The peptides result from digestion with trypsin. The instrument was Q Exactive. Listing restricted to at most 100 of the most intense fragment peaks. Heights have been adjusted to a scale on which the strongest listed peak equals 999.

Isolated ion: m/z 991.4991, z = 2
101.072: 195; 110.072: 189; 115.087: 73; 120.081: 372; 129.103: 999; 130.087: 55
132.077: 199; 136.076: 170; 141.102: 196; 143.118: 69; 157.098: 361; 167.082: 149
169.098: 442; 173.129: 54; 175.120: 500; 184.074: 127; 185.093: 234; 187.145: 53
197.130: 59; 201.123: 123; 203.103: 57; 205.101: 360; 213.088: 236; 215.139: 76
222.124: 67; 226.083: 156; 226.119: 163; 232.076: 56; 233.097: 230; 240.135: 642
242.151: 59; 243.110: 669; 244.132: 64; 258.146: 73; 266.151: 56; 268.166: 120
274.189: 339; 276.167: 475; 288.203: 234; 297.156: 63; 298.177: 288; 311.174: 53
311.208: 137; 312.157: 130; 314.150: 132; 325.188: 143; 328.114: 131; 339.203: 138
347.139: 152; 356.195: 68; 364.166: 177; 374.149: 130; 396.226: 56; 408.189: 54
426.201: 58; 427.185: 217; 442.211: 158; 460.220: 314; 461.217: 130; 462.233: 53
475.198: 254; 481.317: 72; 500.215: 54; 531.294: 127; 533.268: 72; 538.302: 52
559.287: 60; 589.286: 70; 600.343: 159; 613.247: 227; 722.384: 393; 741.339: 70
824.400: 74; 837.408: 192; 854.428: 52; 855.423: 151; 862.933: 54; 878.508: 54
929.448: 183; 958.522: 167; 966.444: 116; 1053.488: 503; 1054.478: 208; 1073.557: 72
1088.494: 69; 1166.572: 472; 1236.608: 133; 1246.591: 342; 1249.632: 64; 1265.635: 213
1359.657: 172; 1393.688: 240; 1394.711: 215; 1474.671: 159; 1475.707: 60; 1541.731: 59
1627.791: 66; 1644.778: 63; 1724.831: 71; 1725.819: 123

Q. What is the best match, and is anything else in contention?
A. KEPSFGAVLSEDFGTEIR
Probability: 99%

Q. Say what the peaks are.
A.
175.120: y1
288.203: y2
722.384: y6
837.408: y7
966.444: y8
1053.488: y9
1166.572: y10
1265.635: y11
1393.688: y13
1627.791: y15
1724.831: y16
862.933: y16^2
258.146: b2
854.428: y16-NH3^2
240.135: b2-H2O
460.220: internal PSFGA
559.287: internal PSFGAV
120.081: Imm-F

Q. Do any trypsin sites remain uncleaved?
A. No cut occurred after K1, so the count is 1.

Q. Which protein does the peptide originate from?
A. Sulfite reductase [NADPH] subunit beta (cys-4, Q7S8U6), residues 759 to 776.